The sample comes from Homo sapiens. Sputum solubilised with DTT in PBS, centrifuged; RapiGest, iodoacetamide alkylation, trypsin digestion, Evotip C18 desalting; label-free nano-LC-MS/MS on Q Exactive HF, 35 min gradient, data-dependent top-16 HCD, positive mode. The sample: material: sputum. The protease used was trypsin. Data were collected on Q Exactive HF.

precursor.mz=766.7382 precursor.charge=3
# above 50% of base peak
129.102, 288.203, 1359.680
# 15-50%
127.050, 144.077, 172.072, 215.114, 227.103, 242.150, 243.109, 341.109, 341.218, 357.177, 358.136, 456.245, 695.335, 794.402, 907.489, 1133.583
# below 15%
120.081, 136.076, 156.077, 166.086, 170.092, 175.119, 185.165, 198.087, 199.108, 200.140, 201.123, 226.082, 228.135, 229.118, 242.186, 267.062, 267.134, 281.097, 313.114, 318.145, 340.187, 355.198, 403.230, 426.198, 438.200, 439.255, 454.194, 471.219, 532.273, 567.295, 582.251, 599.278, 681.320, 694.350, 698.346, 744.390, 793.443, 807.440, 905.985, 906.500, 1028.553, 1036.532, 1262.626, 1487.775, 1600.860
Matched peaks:
- y1 +R, 175.119
- y2 +L, 288.203
- y3 +D, 403.230
- y4 +E, 532.273
- y5 +Y, 695.335
- y6 +V, 794.402
- y7 +L, 907.489
- y8 +E, 1036.532
- y9 +P, 1133.583
- y9++, 567.295
- y10 +E, 1262.626
- y11 +P, 1359.680
- y12 +K, 1487.775
- y12++, 744.390
- y13 +L, 1600.860
- y17++, 1028.553
- b1 +[Carbamidomethyl]-N, 172.072
- b2 +A, 243.109
- b3 +D, 358.136
- b4 +L, 471.219
- b5 +Q, 599.278
- b6 +V, 698.346
- y15-NH3++, 905.985
- b2-NH3, 226.082
- b3-NH3, 341.109
- b4-NH3, 454.194
- b5-NH3, 582.251
- b6-NH3, 681.320
- a1, 144.077
- a2, 215.114
- int(PE-CO), 199.108
- int(QV-CO), 200.140
- int(DL-CO), 201.123
- int(PE), 227.103
- int(QV), 228.135
- int(DL), 229.118
- int(LQ), 242.150
- int(LK), 242.186
- int(PEL), 340.187
- int(LQV), 341.218
- int(KPE), 355.198
- int(DLQ), 357.177
- int(PELV), 439.255
- int(DLQV), 456.245
- imm Y, 136.076
Proposed sequence: [Carbamidomethyl]-NADLQVLKPEPELVYEDLR
Probability: 70%
Not ruled out: something unlisted - 30%